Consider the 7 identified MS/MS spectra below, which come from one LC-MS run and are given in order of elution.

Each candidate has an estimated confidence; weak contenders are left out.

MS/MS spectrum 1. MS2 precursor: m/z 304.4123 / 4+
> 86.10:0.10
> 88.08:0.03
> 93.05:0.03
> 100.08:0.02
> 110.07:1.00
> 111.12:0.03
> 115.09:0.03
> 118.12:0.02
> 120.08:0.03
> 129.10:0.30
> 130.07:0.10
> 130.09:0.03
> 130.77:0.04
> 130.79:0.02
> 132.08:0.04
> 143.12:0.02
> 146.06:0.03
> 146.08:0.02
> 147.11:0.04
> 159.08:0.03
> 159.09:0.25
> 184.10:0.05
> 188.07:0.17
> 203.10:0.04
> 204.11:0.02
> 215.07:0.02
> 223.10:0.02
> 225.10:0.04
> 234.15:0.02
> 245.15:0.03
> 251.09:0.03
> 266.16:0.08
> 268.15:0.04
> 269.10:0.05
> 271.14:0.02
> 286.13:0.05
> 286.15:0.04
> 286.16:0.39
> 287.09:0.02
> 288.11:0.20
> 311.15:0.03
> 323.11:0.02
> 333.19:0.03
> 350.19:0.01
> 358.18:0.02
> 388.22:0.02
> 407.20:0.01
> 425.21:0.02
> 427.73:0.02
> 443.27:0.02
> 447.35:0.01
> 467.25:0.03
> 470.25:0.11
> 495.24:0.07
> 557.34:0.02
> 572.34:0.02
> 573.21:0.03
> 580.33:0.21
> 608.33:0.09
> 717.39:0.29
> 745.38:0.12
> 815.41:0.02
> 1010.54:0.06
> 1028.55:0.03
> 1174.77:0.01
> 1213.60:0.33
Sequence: HSRNLHHKW [confident]
PTMs: none; Precursor mass error: -1.3 ppm; Bonds covered: 6 of 8; Protein: Phosphatidylinositol-3,5-bisphosphate 3-phosphatase MTMR3 (MTMR3, Q13615); Protein positions: 985-993; Measured neutral mass: 1213.620 Da
Marked peaks:
110.07	immonium H
717.39	a6+
159.09	immonium W
580.33	a5+
745.38	b6+
470.25	y3+
86.10	immonium L/I
608.33	b5+
495.24	b4+
1010.54	b8+
225.10	b2+
467.25	a4+
333.19	y2+
358.18	int. SRN

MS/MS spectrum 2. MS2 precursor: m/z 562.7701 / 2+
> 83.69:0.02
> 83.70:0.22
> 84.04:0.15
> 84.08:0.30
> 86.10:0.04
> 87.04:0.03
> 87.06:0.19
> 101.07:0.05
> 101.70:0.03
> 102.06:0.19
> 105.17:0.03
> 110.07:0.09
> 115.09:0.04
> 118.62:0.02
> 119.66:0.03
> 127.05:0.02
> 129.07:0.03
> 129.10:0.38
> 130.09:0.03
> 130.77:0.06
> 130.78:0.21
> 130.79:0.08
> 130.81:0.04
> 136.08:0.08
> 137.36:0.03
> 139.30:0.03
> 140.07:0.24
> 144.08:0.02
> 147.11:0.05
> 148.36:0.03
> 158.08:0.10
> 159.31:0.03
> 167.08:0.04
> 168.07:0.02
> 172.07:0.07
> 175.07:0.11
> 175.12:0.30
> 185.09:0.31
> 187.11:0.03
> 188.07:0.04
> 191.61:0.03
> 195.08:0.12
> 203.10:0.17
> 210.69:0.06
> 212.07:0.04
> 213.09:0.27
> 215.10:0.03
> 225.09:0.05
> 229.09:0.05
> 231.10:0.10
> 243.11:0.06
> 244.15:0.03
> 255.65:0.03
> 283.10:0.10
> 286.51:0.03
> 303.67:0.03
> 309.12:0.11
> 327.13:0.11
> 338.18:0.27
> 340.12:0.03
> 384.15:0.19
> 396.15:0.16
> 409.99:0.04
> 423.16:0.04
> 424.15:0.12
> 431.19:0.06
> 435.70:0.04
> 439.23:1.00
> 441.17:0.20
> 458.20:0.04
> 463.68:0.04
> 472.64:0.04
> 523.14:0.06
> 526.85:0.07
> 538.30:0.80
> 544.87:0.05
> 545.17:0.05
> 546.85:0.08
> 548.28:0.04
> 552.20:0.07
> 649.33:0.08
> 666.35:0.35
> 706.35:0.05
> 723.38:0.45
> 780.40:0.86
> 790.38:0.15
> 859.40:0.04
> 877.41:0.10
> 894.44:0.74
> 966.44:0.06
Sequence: ETNGGQVTYR [confident]
PTMs: none; Precursor mass error: -0.1 ppm; Bonds covered: 8 of 9; Protein: Upstream stimulatory factor 2 (USF2, Q15853); Protein positions: 71-80; Measured neutral mass: 1123.526 Da
Marked peaks:
439.23	y3+
780.40	y7+
538.30	y4+
894.44	y8+
723.38	y6+
666.35	y5+
175.12	y1+
213.09	b2-H2O+
338.18	y2+
441.17	b5-H2O+
87.06	immonium N
102.06	a1+
384.15	b4-H2O+
203.10	a2+
84.04	immonium E-H2O
327.13	b3-H2O+
231.10	b2+
877.41	y8-NH3+
136.08	immonium Y
649.33	y5-NH3+
172.07	int. NG
243.11	int. GGQ
229.09	int. NGG
706.35	y6-NH3+
101.07	immonium Q
144.08	int. NG-CO

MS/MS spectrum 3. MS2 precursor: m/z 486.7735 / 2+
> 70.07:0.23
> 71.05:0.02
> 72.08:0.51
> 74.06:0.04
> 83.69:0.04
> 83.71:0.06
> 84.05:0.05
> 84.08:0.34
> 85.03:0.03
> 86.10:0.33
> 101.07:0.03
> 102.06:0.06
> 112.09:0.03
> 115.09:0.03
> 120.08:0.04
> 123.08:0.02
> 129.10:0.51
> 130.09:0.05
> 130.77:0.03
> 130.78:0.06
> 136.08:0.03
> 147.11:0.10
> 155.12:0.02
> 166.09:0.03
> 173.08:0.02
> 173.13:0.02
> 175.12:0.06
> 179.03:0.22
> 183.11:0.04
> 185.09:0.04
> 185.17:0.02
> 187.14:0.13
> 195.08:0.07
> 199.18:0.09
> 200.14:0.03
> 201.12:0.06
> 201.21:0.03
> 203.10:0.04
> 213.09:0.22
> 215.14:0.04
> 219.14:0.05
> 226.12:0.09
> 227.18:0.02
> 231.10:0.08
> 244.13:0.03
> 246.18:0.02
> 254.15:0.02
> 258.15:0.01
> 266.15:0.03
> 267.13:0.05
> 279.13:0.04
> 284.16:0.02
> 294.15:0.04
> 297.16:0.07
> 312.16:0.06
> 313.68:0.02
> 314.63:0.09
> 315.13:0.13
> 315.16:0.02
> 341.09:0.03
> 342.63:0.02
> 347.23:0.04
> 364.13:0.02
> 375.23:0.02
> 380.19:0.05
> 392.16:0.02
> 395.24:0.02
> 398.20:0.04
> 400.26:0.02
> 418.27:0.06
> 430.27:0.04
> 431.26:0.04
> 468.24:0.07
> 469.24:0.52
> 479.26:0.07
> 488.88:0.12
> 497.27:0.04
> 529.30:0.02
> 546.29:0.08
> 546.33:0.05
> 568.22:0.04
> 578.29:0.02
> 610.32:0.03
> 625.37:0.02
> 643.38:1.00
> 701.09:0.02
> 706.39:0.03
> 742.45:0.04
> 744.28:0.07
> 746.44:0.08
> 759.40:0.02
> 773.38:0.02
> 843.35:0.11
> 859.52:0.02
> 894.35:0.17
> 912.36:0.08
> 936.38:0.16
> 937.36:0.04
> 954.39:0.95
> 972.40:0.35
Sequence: ETVPQATVK [confident]
PTMs: none; Precursor mass error: +3.8 ppm; Bonds covered: 7 of 8; Protein: Histone-lysine N-methyltransferase NSD3 (NSD3, Q9BZ95); Protein positions: 605-613; Measured neutral mass: 971.532 Da
Marked peaks:
643.38	y6+
72.08	immonium V
129.10	y1-H2O+
84.08	immonium K-NH3
70.07	immonium P
213.09	b2-H2O+
147.11	y1+
231.10	b2+
297.16	int. PQA
418.27	y4+
102.06	a1+
201.12	y4-NH3++
312.16	b3-H2O+
546.33	y5+
84.05	immonium E-H2O
130.09	y1-NH3+
398.20	int. PQAT
74.06	immonium T
203.10	a2+
347.23	y3+
742.45	y7+
497.27	int. PQATV
101.07	immonium Q
625.37	y6-H2O+
400.26	y4-H2O+
529.30	y5-NH3+
246.18	y2+
313.68	y6-NH3++

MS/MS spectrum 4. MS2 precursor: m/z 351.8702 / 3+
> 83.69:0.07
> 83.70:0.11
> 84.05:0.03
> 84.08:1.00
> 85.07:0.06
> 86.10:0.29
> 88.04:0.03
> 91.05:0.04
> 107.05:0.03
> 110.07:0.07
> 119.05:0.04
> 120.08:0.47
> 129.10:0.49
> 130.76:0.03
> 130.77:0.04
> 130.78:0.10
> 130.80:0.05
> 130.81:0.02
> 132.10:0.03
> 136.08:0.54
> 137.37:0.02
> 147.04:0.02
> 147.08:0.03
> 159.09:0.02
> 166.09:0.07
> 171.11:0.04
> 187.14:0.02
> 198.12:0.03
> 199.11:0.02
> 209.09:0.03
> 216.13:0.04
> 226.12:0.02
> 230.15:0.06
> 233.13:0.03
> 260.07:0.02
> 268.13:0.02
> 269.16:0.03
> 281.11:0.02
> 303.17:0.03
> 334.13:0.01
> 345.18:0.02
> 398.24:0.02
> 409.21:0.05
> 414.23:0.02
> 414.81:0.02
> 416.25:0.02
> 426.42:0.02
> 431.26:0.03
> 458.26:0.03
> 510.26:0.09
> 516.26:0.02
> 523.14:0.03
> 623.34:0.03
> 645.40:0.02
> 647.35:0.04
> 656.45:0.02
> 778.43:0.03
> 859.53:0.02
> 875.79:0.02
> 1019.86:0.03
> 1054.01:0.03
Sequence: KSSKLTKDF [confident]
PTMs: none; Precursor mass error: +2.0 ppm; Bonds covered: 7 of 8; Protein: Myosin-9 (MYH9, P35579); Protein positions: 1295-1303; Measured neutral mass: 1052.589 Da
Marked peaks:
84.08	immonium K-NH3
120.08	immonium F
86.10	immonium L/I
510.26	y4+
166.09	y1+
409.21	y3+
216.13	b2+
303.17	b3+
431.26	b4+
623.34	y5+
458.26	int. LTKD
88.04	immonium D
198.12	b2-H2O+
199.11	b2-NH3+
414.23	b4-NH3+
645.40	b6+
416.25	int. SSKL
345.18	int. TKD
281.11	y2+

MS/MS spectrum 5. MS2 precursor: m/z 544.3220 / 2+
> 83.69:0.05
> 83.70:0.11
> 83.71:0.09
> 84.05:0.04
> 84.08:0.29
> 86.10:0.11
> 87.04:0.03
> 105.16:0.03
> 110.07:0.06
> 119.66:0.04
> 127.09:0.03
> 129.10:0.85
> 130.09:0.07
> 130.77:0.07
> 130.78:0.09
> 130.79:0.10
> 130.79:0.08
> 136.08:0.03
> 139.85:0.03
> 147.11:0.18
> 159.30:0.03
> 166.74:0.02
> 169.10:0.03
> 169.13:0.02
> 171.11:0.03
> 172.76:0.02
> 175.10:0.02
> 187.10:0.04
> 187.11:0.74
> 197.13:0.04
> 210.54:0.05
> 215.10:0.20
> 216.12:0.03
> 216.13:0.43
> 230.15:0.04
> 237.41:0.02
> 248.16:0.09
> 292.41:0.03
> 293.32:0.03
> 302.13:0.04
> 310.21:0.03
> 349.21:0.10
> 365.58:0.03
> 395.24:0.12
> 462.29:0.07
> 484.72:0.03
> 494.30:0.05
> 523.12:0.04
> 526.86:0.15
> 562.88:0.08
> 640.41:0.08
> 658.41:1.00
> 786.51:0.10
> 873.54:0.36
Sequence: DVSKPVLTTK [confident]
PTMs: none; Precursor mass error: +0.9 ppm; Bonds covered: 7 of 9; Protein: Proteasome assembly chaperone 3 (PSMG3, Q9BT73); Protein positions: 56-65; Measured neutral mass: 1086.629 Da
Marked peaks:
658.41	y6+
129.10	y1-H2O+
187.11	a2+
216.13	int. SK
873.54	y8+
84.08	immonium K-NH3
215.10	b2+
147.11	y1+
86.10	immonium L/I
349.21	y3+
786.51	y7+
248.16	y2+
640.41	y6-H2O+
462.29	y4+
130.09	y1-NH3+
197.13	int. PV
302.13	b3+
230.15	y2-H2O+
310.21	int. PVL
169.13	int. PV-CO

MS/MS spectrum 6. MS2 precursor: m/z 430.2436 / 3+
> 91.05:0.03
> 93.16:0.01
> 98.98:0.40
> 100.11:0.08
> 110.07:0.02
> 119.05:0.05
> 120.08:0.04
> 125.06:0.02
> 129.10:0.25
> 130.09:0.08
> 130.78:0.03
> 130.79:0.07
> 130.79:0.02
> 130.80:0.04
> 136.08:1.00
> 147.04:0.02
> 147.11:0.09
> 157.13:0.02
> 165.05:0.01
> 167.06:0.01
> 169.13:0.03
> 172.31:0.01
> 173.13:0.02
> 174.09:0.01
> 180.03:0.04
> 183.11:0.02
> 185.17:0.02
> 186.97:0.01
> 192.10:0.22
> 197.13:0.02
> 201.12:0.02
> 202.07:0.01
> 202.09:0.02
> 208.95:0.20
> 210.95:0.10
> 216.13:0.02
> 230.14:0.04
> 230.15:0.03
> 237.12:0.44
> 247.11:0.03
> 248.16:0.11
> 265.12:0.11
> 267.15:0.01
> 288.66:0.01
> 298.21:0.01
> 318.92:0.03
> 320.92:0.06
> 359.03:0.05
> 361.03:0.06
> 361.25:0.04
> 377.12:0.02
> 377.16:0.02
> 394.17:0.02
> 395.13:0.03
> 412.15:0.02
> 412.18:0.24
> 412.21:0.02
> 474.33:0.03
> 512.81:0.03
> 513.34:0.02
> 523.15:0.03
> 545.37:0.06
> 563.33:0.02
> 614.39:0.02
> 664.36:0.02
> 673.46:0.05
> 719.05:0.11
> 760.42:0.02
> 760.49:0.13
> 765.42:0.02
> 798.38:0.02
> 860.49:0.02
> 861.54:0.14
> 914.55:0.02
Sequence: YTYTSKALITK [confident]
PTMs: none; Precursor mass error: +1.2 ppm; Bonds covered: 10 of 10; Protein: Kelch-like protein 6 (KLHL6, Q8WZ60); Protein positions: 129-139; Measured neutral mass: 1287.709 Da
Marked peaks:
136.08	immonium Y
237.12	a2+
129.10	y1-H2O+
861.54	y8+
760.49	y7+
265.12	b2+
248.16	y2+
147.11	y1+
130.09	y1-NH3+
545.37	y5+
673.46	y6+
361.25	y3+
474.33	y4+
247.11	b2-H2O+
512.81	y9++
230.15	y2-H2O+
216.13	int. SK
563.33	y10++
298.21	int. ALI

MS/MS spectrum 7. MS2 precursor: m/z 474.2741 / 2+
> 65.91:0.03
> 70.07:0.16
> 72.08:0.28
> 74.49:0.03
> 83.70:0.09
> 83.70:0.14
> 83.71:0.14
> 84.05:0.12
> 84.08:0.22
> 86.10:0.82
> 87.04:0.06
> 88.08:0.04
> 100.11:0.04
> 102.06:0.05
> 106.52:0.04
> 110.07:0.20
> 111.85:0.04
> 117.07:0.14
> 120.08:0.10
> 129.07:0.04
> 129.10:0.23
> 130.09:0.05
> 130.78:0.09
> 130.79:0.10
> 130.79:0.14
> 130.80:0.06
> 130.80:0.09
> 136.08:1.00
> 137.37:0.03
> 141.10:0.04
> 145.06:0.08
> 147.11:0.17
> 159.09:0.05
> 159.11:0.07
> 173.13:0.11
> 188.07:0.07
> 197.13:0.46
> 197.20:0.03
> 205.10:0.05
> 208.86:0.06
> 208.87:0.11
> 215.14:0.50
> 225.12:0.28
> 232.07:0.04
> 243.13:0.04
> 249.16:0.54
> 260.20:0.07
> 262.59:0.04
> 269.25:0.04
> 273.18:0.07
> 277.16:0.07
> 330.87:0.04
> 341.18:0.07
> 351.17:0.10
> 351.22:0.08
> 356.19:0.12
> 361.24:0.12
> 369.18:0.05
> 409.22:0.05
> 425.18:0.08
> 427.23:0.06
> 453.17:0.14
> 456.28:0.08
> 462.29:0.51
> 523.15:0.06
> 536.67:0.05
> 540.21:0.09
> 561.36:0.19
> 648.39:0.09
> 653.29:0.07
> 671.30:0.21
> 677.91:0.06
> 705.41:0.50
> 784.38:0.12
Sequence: ELGSVTTLK [confident]
PTMs: none; Precursor mass error: +0.1 ppm; Bonds covered: 7 of 8; Protein: Leucine-rich repeat-containing protein 27 (LRRC27, Q9C0I9); Protein positions: 132-140; Measured neutral mass: 946.534 Da
Marked peaks:
86.10	immonium L/I
462.29	y4+
215.14	a2+
705.41	y7+
225.12	b2-H2O+
72.08	immonium V
129.10	y1-H2O+
84.08	immonium K-NH3
561.36	y5+
147.11	y1+
361.24	y3+
84.05	immonium E-H2O
648.39	y6+
260.20	y2+
102.06	a1+
130.09	y1-NH3+
369.18	b4-H2O+
243.13	b2+

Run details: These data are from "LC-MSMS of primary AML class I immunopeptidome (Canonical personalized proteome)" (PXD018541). Sample: Homo sapiens. About 98 million thawed leukemic blasts were snap-frozen. MHC class I peptides were immunopurified and analysed by label-free LC-MS/MS on a Q Exactive HF, mostly in two technical replicates per sample. No protease digestion was performed before the peptides were measured. What were the spectra measured on? Q Exactive HF.